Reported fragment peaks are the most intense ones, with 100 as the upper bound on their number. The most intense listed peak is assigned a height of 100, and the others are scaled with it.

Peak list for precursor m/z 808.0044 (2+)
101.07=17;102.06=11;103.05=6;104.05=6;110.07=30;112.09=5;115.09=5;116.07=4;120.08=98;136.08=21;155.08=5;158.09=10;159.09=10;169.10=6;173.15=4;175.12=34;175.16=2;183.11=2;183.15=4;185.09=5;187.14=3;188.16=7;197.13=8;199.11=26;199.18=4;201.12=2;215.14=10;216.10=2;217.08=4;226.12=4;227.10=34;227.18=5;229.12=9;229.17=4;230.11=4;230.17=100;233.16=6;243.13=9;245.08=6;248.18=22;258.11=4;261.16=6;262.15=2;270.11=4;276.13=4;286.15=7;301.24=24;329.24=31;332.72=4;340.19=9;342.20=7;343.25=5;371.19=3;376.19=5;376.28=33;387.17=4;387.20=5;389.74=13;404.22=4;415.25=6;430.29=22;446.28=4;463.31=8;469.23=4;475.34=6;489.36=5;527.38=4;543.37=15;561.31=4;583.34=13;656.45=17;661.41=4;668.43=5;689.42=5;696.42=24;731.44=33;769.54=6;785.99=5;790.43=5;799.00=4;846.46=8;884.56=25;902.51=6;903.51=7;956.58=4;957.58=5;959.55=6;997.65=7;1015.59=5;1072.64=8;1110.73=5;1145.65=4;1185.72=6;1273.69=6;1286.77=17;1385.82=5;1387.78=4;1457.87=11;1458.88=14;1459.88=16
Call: [+229.1629]-VTLLIDLLTTQR
Est. probability: 0.99
Theoretical neutral mass: 1613.9919 Da
Precursor mass error: +1.5 ppm
Cleavages seen: 10 of 11
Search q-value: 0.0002
Source protein: Collagen type VI alpha 6 chain (COL6A6, I3JDE9)
Observed mass: 1613.994 Da
Stretches of unproven order: T10-Q11
Interpreted peaks: 101.07: imm(Q) | 112.09: imm(R-NH3) | 158.09: y1-NH3 | 175.12: y1 | 230.17: whole tag | 286.15: y2-NH3 | 301.24: a1 | 329.24: b1 | 342.20: int LID | 387.20: y3-NH3 | 404.22: y3 | 430.29: b2 | 543.37: b3 | 656.45: b4 | 731.44: y6 | 769.54: b5 | 799.00: prec-H2O++ | 846.46: y7 | 884.56: b6 | 959.55: y8 | 997.65: b7 | 1072.64: y9 | 1110.73: b8 | 1185.72: y10 | 1286.77: y11

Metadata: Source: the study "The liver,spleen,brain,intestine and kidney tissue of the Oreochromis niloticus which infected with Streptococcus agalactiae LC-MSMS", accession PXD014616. The specimen is from Oreochromis niloticus niloticus. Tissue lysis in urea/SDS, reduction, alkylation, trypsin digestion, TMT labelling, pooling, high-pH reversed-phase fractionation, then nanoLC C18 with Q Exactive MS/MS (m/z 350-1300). The sample: fraction: 10. Proteolysis: trypsin. Instrument and fragmentation method: Q Exactive, HCD.